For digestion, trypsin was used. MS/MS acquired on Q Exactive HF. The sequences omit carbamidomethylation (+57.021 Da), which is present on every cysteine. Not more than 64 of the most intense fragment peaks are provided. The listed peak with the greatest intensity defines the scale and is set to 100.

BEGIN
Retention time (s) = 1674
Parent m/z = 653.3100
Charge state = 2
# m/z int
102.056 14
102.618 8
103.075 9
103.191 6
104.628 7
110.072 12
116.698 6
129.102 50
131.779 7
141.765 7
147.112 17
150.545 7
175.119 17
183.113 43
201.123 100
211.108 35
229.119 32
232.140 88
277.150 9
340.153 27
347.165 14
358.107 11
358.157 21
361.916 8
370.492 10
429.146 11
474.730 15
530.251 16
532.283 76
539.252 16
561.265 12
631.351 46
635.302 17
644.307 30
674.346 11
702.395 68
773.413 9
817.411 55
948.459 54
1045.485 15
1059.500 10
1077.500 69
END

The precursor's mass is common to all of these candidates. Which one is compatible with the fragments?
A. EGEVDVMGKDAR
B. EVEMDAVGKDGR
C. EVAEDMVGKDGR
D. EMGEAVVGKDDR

Select B (EVEMDAVGKDGR). Ion matches (b and y): 1 for A, 13 for B, 8 for C and 1 for D.

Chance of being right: 0.99
Peak labels:
mz,ion
102.056,a1+
175.119,y1+
201.123,a2+
211.108,b2-H2O+
229.119,b2+
232.140,y2+
340.153,b3-H2O+
347.165,y3+
358.157,b3+
474.730,y9++
530.251,y10-H2O++
532.283,y5+
539.252,y10++
631.351,y6+
644.307,precursor-H2O++
702.395,y7+
817.411,y8+
948.459,y9+
1059.500,y10-H2O+
1077.500,y10+